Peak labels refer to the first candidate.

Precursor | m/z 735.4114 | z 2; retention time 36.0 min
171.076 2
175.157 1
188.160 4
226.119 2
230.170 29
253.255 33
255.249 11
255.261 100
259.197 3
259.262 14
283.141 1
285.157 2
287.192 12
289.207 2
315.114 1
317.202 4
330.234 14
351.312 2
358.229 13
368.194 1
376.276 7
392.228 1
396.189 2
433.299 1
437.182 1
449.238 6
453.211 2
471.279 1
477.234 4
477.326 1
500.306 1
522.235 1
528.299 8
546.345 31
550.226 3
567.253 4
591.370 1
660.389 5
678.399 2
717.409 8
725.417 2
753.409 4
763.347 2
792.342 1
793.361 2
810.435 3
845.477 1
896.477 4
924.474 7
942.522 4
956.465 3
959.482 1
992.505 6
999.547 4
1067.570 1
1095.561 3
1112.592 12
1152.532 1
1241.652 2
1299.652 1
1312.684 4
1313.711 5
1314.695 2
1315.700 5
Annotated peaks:
  376.276 y1 +K[TMT6plex]
  433.299 y2 +G
  546.345 y3 +P[Oxidation]
  660.389 y4 +N
  717.409 y5 +G
  845.477 y6 +Q
  942.522 y7 +P
  999.547 y8 +G
  1112.592 y9 +P[Oxidation]
  287.192 b1 +[TMT6plex]-G
  358.229 b2 +A
  471.279 b3 +P[Oxidation]
  528.299 b4 +G
  753.409 b6 +PQ
  810.435 b7 +G
  924.474 b8 +N
  1095.561 y9-NH3
  259.197 a1
  330.234 a2
  500.306 a4
  725.417 a6
  896.477 a8
  283.141 int. GPQ
  396.189 int. P[Oxidation]GPQ
  453.211 int. P[Oxidation]GPQG
  567.253 int. P[Oxidation]GPQGN
  230.170 tag ion
Best hit: [TMT6plex]-GAP[Oxidation]GPQGNP[Oxidation]GK[TMT6plex]
Confidence: probable, 90%
Modifications: a TMT 6/10/11-plex tag on the N-terminus, oxidation on P3, oxidation on P9 and a TMT 6/10/11-plex tag on K11 | Formula: C57[13C]8H106N16[15N]2O20 | Monoisotopic mass: 1468.8040 Da | Precursor mass error: +2.9 ppm | Intensity explained: 44% | Bonds covered: 10 of 10 | Organism: Mytilus galloprovincialis | Neutral mass: 1468.808 Da | Residues whose order the peaks leave open: none

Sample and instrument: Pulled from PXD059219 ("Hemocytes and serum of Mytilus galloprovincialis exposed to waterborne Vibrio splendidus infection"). The sample was taken from Mytilus galloprovincialis. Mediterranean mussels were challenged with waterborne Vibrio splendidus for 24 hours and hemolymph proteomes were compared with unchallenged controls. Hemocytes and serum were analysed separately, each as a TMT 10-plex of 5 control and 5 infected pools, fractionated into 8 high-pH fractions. Hemolymph pools centrifuged into hemocytes and serum; urea/thiourea/CHAPS lysis, acetone precipitation, TCEP/IAA, trypsin digestion; TMT-10plex labelling (5 control, 5 infected), high-pH reversed-phase fractionation into 8 fractions; nanoLC-MS/MS on LTQ-Orbitrap Elite. Enzyme used for proteolysis: trypsin. Analysis was carried out on LTQ Orbitrap Elite.